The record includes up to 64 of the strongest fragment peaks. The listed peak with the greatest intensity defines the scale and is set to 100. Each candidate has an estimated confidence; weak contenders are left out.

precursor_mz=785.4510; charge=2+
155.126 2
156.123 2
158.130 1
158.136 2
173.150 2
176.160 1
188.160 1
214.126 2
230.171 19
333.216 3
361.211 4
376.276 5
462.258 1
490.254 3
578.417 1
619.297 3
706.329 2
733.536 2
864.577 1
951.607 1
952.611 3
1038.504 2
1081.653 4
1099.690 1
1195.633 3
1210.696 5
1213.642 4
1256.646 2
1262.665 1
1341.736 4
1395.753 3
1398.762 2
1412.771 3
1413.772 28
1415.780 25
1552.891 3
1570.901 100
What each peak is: 376.276 y1 +K[+229.1629]; 733.536 y2 +K[+229.1629]; 864.577 y3 +M; 951.607 y4 +S; 361.211 b1 +[+229.1629]-M; 490.254 b2 +E; 619.297 b3 +E; 706.329 b4 +S; 333.216 a1; 462.258 a2; 230.171 cleaved tag
Proposed sequence: [+229.1629]-MEESMK[+229.1629]K[+229.1629], probability 90%
Modified residues: a TMT 6/10/11-plex tag on the N-terminus, a TMT 6/10/11-plex tag on K6 and a TMT 6/10/11-plex tag on K7 | Chemical formula: C59[13C]12H123N12[15N]3O19S2 | Precursor mass error: -0.0 ppm | Intensity explained: 17% | Protein match: Heterogeneous nuclear ribonucleoprotein M (HNRNPM, P52272) | Position in protein: 121-127 | Taxon: Homo sapiens | Order taken from the database: none

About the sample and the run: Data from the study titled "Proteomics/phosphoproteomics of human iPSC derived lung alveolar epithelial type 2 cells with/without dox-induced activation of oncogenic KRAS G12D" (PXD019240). Sample origin: Homo sapiens. Recorded for this sample: strain: iPSC line with NKX2-1 GFP and SFTPC tdTomato reporters; material: iPSC-derived alveolar epithelial type 2 cells; genotype: doxycycline-inducible KRAS G12D in AAVS1; extract: whole proteome; tmt mix: doxycycline vs vehicle. Proteins were cut into peptides with trypsin. Spectrometer: Q Exactive HF-X. The software merged each recognised isotope cluster into one peak at charge 1.